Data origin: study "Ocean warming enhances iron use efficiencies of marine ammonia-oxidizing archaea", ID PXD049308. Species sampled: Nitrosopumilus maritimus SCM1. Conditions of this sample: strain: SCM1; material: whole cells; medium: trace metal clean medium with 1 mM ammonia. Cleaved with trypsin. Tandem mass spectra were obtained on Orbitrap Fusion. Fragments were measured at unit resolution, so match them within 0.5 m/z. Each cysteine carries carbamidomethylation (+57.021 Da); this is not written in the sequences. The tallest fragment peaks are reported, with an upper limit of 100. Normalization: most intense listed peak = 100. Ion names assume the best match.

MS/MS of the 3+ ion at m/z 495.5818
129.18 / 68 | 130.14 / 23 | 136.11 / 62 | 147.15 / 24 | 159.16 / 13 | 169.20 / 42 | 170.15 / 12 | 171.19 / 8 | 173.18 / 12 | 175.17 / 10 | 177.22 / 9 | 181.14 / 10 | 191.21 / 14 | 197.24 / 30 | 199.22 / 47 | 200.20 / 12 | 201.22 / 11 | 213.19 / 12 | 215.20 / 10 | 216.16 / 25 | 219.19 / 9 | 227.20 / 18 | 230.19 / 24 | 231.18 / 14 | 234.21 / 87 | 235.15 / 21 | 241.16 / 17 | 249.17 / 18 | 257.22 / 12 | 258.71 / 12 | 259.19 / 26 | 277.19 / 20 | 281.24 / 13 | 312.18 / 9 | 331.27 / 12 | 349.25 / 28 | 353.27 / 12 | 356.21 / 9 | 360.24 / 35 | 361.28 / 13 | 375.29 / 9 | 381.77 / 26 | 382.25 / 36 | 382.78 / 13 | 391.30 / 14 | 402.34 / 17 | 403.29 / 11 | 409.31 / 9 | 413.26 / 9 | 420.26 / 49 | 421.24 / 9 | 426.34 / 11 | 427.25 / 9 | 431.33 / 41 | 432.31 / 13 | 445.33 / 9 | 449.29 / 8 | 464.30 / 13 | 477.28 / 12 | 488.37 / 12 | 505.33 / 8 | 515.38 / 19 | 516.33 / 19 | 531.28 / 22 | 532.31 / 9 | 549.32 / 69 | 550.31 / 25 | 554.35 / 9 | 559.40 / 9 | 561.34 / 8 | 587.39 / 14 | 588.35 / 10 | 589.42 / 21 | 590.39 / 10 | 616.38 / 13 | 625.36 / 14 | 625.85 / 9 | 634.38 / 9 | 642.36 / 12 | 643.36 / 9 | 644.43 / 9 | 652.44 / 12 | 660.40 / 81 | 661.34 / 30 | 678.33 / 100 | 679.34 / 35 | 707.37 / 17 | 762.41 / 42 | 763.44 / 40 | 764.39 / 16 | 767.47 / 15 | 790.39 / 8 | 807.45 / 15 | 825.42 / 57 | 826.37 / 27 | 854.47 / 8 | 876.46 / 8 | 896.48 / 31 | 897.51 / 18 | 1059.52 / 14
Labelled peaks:
129.18 y1-18
136.11 imm. Y
147.15 y1
213.19 b2-17
216.16 y2-18
230.19 b2
234.21 y2
349.25 y3
409.31 b4-17
413.26 y7^2
420.26 y4
421.24 y4 isotope
426.34 b4
531.28 y5-18
549.32 y5
550.31 y5 isotope
589.42 b5
590.39 b5 isotope
660.40 b6
661.34 b6 isotope
678.33 y6
679.34 y6 isotope
807.45 b7
825.42 y7
826.37 y7 isotope
896.48 y8
897.51 y8 isotope
1059.52 y9
Sequences that fit:
1. TKPVYAFEEADSK (almost certain)
Mods: none; Error: +2.8 ppm; Share of listed intensity explained: 46%; Backbone bonds with an ion: 10 of 12; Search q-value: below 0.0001; Measured neutral mass: 1483.724 Da; Residues whose order the peaks leave open: T1-K2, P3-V4